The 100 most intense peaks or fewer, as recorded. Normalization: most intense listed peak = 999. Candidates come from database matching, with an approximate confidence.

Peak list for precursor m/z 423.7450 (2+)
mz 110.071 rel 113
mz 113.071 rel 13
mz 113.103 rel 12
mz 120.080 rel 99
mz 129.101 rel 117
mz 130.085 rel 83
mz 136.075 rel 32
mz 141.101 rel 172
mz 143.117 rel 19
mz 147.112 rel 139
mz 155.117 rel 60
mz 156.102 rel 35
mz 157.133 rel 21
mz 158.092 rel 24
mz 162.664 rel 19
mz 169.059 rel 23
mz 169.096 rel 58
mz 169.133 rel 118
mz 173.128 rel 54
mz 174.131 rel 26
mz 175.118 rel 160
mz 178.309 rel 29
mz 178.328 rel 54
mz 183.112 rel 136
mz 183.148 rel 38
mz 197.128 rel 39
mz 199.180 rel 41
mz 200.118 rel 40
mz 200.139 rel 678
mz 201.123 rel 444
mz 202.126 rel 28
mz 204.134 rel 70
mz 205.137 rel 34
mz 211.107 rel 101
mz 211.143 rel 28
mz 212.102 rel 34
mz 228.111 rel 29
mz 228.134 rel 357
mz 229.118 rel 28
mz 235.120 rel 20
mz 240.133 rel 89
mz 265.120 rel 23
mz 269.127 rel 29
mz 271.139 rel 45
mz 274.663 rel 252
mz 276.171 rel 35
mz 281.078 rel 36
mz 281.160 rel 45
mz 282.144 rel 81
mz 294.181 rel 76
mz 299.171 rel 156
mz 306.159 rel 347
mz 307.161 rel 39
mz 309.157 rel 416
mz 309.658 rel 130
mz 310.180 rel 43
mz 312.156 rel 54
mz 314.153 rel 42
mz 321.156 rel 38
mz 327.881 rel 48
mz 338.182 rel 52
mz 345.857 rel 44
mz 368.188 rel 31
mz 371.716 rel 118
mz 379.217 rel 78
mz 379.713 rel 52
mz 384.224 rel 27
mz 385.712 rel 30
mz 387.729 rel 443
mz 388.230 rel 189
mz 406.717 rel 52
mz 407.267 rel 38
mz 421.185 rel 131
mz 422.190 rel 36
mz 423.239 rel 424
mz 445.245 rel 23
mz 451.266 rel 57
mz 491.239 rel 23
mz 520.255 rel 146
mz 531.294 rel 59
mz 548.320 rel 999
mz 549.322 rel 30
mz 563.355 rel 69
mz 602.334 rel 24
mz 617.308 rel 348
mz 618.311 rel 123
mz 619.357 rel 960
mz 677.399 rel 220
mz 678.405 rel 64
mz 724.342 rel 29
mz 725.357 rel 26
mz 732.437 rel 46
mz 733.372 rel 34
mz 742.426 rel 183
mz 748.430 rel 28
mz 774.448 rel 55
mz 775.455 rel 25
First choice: NLAPLYR
Confidence: 0.99
Close rivals: none in contention
Molecular formula: C39H63N11O10 | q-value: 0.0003 | Precursor neutral mass: 845.475 Da
Ion assignments: 136.075 imm. Y | 141.101 internal-AP-CO | 158.092 y1-NH3 | 169.096 internal-AP | 175.118 y1 | 183.148 internal-PL-CO | 200.139 a2 | 211.107 b2-NH3 | 211.143 internal-PL | 228.134 b2 | 274.663 y4++ | 281.160 b3-H2O | 282.144 b3-NH3 | 299.171 b3 | 310.180 y5++ | 321.156 y2-NH3 | 338.182 y2 | 445.245 internal-APLY | 451.266 y3 | 531.294 y4-NH3 | 548.320 y4 | 549.322 y4 M+1 | 602.334 y5-NH3 | 619.357 y5 | 732.437 y6

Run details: Species listed for the study: Yarrowia lipolytica and Rhodotorula toruloides. Sample conditions: strain: IFO0880; material: cells; method: label-free data-dependent acquisition, Orbitrap Fusion Lumos. Digestion protease: trypsin. Fragmentation = HCD.